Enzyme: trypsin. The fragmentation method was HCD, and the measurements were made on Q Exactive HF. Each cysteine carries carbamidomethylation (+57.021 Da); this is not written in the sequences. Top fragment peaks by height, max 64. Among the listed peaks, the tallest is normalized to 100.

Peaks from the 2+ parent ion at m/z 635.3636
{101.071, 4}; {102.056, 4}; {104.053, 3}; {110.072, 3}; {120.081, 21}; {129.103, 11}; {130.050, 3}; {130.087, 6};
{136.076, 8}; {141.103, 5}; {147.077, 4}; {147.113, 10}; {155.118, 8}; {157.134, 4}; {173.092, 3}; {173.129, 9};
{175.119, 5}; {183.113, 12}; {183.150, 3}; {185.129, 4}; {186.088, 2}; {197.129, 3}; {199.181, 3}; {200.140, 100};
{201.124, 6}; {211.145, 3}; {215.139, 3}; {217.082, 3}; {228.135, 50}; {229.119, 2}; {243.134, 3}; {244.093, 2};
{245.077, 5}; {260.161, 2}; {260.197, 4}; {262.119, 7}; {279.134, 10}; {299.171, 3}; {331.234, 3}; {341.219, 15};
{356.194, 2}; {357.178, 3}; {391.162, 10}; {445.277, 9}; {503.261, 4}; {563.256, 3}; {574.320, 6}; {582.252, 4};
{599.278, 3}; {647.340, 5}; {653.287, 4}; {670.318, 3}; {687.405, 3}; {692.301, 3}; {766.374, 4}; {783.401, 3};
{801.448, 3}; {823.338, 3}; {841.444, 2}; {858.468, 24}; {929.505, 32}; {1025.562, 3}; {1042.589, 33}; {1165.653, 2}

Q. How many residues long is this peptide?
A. 12 residues in total.

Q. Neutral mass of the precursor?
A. Take the m/z, subtract 1.00728, multiply what remains by 2, and you get 1268.713 Da.

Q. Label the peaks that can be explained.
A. immonium E (102.056), y(1)-H2O+ (129.103), y(1)-NH3+ (130.087), y(1)+ (147.113), internal-LA-CO (157.134), internal-LA (185.129), internal-NA (186.088), a(2)+ (200.140), internal-LE-CO (215.139), b(2)+ (228.135), internal-LE (243.134), internal-EN (244.093), y(2)+ (260.197), internal-NAI (299.171), y(3)+ (331.234), b(3)+ (341.219), internal-LAGN (356.194), internal-NLE (357.178), y(4)+ (445.277), y(5)+ (574.320), y(6)+ (687.405), y(7)+ (801.448), y(8)-NH3+ (841.444), y(8)+ (858.468), y(9)+ (929.505), y(10)-NH3+ (1025.562), y(10)+ (1042.589)

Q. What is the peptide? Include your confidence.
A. NILAGNLENAIK, probability 0.99

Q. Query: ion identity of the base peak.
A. The identity of the m/z 200.140 peak is a(2)+: the first 2 residues (NI), charge 1+, minus CO.

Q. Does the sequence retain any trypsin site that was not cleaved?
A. No, none.

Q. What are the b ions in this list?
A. b2 and b3.